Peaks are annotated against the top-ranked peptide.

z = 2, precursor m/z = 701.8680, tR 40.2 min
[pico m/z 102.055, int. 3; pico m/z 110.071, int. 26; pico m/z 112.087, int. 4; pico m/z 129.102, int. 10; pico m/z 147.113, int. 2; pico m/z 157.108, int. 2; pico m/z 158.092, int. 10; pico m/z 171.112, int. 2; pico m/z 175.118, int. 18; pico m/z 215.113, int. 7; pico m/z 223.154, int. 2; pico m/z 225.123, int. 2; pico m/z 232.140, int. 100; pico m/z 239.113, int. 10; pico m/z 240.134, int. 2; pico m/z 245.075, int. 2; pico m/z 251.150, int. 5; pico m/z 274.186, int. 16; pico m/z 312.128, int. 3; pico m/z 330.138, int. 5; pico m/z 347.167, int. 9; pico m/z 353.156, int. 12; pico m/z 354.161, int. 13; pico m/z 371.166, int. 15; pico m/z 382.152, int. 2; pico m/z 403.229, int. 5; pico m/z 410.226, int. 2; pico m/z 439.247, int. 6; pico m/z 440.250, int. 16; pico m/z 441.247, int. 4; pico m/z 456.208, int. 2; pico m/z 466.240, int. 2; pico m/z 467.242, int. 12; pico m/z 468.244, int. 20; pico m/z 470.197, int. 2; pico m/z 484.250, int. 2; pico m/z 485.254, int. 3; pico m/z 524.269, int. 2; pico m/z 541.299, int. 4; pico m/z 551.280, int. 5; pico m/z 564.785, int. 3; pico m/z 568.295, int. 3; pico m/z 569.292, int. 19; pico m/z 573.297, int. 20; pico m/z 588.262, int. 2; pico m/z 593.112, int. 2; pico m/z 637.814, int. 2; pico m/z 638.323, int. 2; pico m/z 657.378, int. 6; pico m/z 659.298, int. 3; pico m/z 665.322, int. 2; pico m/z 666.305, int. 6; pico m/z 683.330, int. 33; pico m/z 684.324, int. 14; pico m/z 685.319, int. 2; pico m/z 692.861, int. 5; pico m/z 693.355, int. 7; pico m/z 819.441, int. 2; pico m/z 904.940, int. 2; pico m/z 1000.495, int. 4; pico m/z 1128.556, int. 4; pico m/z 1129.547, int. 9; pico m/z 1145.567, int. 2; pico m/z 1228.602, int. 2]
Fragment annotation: 102.055 is imm. E, 112.087 is imm. R-17, 157.108 is y1-18, 158.092 is y1-17, 175.118 is y1, 240.134 is b2-18, 274.186 is y2, 403.229 is y3, 564.785 is y10-17(2+), 573.297 is y10(2+), 637.814 is y11(2+), 692.861 is precursor-18(2+), 693.355 is precursor-17(2+), 1000.495 is b9, 1128.556 is y10-17, 1129.547 is b10, 1228.602 is b11
Best hit: KEPSTVSRDEVR
Match probability: 90%
Also possible: none close
Modified residues: none
Molecular formula: C57H99N19O22
Theoretical neutral mass: 1401.7212 Da
Bonds covered: 5 of 11
Measured neutral mass: 1401.721 Da

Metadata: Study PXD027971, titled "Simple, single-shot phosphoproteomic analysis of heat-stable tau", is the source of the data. The study covers Macaca mulatta and Rattus norvegicus. Experimental condition: material: dorsolateral prefrontal cortex; time: 25.3 years of age; age group: aged; extract: heat-stable fraction, total lysate (unenriched). The proteins had been digested by trypsin. What were the spectra measured on? Q Exactive.